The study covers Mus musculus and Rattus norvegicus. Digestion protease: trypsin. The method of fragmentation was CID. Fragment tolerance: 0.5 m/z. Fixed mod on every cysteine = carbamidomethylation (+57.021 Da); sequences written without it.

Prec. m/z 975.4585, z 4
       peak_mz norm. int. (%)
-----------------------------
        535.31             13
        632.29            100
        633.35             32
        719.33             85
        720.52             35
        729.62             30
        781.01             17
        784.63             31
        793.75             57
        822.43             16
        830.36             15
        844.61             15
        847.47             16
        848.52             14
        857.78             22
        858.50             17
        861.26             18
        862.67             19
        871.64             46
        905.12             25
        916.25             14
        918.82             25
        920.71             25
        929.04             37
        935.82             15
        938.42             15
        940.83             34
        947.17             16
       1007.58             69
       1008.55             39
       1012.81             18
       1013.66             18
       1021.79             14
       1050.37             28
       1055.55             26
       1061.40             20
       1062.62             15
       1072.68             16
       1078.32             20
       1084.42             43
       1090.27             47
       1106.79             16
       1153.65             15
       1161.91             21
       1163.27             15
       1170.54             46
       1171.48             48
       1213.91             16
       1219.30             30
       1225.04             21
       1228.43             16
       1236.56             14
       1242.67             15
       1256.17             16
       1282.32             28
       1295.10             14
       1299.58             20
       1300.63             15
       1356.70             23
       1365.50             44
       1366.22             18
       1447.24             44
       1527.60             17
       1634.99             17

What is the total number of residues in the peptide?
35 residues in total.

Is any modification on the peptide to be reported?
None.

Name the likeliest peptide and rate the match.
EQPRPHVSVNSLLQGVDANGLQNGSMYCQSPECAR [99%]

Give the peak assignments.
535.31: y4, 632.29: y5, 633.35: y5+i, 719.33: y6, 720.52: y6+i, 729.62: b13²⁺, 793.75: b14²⁺, 830.36: y7-NH3, 844.61: b7 or y14²⁺, 847.47: y7, 871.64: b16²⁺, 929.04: b17²⁺, 1007.58: y8, 1008.55: y8+i, 1021.79: b19²⁺ or y18²⁺, 1050.37: b20²⁺, 1090.27: b30³⁺, 1106.79: b21²⁺, 1170.54: y9, 1256.17: b24²⁺, 1299.58: b25²⁺, 1365.50: b26²⁺

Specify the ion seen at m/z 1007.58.
The ion at m/z 1007.58 is y8, corresponding to the last 8 residues (CQSPECAR), charge 1+.

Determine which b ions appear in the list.
b13, b14, b16, b17, b20, b21, b24, b25, b26 and b30.